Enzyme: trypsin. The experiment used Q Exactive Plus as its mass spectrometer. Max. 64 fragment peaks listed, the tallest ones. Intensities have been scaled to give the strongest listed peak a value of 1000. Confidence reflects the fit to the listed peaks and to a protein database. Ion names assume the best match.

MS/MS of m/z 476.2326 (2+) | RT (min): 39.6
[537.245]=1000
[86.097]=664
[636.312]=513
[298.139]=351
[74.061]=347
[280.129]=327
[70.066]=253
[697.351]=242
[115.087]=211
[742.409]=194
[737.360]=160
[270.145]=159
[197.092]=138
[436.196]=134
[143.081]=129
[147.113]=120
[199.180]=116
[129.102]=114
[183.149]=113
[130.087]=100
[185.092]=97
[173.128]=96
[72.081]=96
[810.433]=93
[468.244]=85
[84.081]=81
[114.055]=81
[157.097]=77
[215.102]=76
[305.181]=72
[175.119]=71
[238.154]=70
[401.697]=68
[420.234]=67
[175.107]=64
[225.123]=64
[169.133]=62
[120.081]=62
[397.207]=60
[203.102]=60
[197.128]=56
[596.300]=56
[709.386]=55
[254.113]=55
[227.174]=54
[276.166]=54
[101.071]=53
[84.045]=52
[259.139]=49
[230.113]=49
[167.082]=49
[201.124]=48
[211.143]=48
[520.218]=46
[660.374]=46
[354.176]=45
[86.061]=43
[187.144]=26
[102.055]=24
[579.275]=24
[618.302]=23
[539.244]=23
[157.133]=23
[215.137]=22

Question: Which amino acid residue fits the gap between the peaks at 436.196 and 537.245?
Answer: The gap equals 101.049 and corresponds to threonine (T), which has a residue mass of 101.048.

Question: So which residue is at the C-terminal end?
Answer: It is arginine (R).

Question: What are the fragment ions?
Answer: 72.081 is imm. V; 74.061 is imm. T; 86.061 is a1+; 114.055 is b1+; 175.119 is y1+; 197.092 is b2-H2O+; 215.102 is b2+; 259.139 is y2-NH3+; 276.166 is y2+; 298.139 is b3-H2O+; 397.207 is b4-H2O+; 436.196 is y3+; 520.218 is y4-NH3+; 537.245 is y4+; 618.302 is y5-H2O+; 636.312 is y5+; 737.360 is y6+

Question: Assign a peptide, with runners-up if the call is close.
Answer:
1) [Acetyl]-ATTVTC[Carbamidomethyl]TR: high
Apparently also in the isolation window: AALTQYSAK, 2+, precursor 476.76. Ions: 143.081 is b2+; 147.113 is y1+; 305.181 is y3+; 468.244 is y4+; 596.300 is y5+; 697.351 is y6+; 810.433 is y7+